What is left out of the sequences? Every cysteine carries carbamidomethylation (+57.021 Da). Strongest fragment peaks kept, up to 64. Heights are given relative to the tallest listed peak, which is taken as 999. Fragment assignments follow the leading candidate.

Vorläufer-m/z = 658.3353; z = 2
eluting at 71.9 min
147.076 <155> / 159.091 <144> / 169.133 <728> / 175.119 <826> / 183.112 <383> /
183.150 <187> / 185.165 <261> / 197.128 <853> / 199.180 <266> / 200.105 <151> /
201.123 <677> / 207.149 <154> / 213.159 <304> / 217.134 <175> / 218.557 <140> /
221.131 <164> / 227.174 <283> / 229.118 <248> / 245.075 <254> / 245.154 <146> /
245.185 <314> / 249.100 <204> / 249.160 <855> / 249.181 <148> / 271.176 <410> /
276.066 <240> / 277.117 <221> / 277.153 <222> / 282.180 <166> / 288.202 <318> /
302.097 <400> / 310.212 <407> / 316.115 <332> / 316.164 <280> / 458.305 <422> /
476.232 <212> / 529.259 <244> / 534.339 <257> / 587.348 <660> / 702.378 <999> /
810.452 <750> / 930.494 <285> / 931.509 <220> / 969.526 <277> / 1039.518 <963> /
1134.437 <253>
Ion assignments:
175.119 → y1
288.202 → y2
534.339 → y4
810.452 → y6
1039.518 → y8
277.153 → b2
271.176 → y2-NH3
249.160 → a2
Sequence: YLNDFEFVLR, probability 0.98
PTMs: none
Matched intensity: 28%
Source protein: DNA-directed RNA polymerase subunit (MMYC01_209845, A0A175VQE7)
Location: 1090-1099
Species: Madurella mycetomatis
Observed mass: 1314.656 Da
Order not fixed by the main ion series: Y1-L2, N3-D4, F5-E6, F7-V8
Likely co-fragmented peptide: EVVKHECVEEAILCDIDEAVIR/4 at m/z 657.33, with b2 229.118, y4 458.305, y5 587.348, y6 702.378, y8 930.494

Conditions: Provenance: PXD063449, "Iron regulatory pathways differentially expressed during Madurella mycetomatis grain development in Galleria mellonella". The sample was prepared from Madurella mycetomatis. Sample conditions: strain: MM55; material: mycelia; treatment: iron limitation; time: 7 days; medium: iron-deplete yeast nitrogen base with glucose and glutamine, pH 6.5; extract: SDS lysate, FASP tryptic digest. Proteins were digested with trypsin. Data were collected with HCD fragmentation on Q Exactive.